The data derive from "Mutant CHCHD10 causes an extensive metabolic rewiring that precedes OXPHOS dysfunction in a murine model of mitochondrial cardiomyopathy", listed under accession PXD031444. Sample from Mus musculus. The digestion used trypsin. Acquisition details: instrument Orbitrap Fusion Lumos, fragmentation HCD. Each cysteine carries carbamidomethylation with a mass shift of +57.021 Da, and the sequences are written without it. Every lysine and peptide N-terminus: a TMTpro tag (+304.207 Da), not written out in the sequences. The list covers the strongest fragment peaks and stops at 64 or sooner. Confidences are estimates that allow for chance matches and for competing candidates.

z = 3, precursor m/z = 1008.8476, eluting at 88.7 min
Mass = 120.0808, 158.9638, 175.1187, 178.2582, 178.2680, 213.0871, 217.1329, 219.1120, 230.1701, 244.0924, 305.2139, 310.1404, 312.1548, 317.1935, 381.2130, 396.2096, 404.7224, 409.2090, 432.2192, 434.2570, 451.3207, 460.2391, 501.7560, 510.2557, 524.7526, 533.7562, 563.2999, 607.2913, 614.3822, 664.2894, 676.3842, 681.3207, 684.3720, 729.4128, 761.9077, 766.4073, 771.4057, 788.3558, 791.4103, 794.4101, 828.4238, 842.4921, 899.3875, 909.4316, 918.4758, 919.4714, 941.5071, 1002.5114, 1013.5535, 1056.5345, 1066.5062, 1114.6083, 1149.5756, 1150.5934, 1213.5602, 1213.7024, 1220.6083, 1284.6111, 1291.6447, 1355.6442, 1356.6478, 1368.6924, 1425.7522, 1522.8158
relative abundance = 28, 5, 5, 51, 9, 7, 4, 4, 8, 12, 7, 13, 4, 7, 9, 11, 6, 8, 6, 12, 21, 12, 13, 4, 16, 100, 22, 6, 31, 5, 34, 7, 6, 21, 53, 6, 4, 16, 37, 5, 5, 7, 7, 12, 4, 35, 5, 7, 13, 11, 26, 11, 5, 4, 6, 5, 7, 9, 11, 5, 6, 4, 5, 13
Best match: EEIDQM(ox)FAAFPPDVTGNLDYK
Estimated confidence: very strong
Calculated monoisotopic mass: 3023.5083 Da
Explained intensity: 56%
Bonds covered: 16 of 20
Source protein: Myosin regulatory light chain 2, ventricular/cardiac muscle isoform (Myl2, P51667)
Order not fixed by the main ion series: F7-A8, P12-V14, G16-N17
Ions assigned: 120.0808 imm F, 213.0871 internal-PD, 219.1120 internal-FA, 244.0924 internal-DQ, 305.2139 cleaved tag, 310.1404 internal-PPD, 312.1548 internal-PDV, 409.2090 internal-PPDV, 434.2570 b1, 451.3207 y1, 510.2557 internal-PPDVT, 563.2999 b2, 614.3822 y2, 676.3842 b3, 729.4128 y3, 761.9077 y11²⁺, 791.4103 b4, 842.4921 y4, 919.4714 b5, 1002.5114 b6-CH4SO, 1013.5535 y6, 1066.5062 b6, 1114.6083 y7, 1149.5756 b7-CH4SO, 1220.6083 b8-CH4SO, 1284.6111 b8, 1291.6447 b9-CH4SO, 1355.6442 b9, 1356.6478 b9 M+1, 1425.7522 y10, 1522.8158 y11